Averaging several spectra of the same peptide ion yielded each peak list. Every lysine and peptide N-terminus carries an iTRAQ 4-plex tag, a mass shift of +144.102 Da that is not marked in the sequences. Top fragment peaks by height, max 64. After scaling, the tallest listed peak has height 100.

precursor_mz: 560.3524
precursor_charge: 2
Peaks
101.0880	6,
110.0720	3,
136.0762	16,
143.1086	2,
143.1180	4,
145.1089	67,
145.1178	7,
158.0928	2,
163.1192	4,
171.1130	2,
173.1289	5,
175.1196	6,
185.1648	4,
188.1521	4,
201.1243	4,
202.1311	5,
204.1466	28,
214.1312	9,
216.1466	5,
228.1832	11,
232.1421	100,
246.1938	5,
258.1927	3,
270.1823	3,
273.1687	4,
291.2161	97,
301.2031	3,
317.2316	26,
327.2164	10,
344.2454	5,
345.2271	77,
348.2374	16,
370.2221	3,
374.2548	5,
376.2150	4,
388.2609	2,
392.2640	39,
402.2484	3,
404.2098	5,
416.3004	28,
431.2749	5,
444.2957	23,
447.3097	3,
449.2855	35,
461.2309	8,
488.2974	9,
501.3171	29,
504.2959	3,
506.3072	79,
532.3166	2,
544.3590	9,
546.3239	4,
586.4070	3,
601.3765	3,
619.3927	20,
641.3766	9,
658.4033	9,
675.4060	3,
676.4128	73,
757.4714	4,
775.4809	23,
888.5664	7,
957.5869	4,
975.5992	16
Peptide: SLVGLGGTK
Probability correct: 0.99
Also possible: none found
Formula: C44[13C]6H90N12[15N]2O14
Calculated monoisotopic mass: 1118.6903 Da
Intensity explained: 79%
Backbone bonds with an ion: 8 of 8
Fragment matches:
  143.1180 int. GL-28
  145.1089 tag ion
  171.1130 int. GL
  204.1466 a1
  232.1421 b1
  270.1823 int. LVG
  291.2161 y1
  317.2316 a2
  327.2164 b2-18
  345.2271 b2
  374.2548 y2-18
  392.2640 y2
  416.3004 a3
  431.2749 y3-18
  444.2957 b3
  449.2855 y3
  488.2974 y4-18
  501.3171 b4
  506.3072 y4
  601.3765 y5-18
  619.3927 y5
  658.4033 y6-18
  676.4128 y6
  757.4714 y7-18
  775.4809 y7
  888.5664 y8

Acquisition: The sample was sourced from Arabidopsis thaliana. MS2 fragmentation method: HCD.